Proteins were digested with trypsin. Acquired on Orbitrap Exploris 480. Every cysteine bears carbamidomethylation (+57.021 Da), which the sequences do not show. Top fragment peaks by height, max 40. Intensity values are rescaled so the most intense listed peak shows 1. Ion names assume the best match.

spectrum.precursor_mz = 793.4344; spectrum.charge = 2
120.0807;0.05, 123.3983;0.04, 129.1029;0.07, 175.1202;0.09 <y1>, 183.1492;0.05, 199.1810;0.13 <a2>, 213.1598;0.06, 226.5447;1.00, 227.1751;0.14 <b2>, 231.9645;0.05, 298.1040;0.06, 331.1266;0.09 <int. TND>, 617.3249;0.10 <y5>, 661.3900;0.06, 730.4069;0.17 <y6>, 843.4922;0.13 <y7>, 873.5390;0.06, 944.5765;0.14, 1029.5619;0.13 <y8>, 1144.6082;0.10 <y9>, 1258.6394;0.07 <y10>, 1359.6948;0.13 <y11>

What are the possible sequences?
LLTNDWLIIEAER
P(correct): 99%

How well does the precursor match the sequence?
Theory gives m/z 793.4329; the error is then +1.9 ppm.

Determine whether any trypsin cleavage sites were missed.
No missed sites.

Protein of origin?
Nuclear pore complex protein (FOMPIDRAFT_1044042, S8EWR0, Fomitopsis schrenkii), residues 678 to 690 (not unique: other genes encoding it, 1).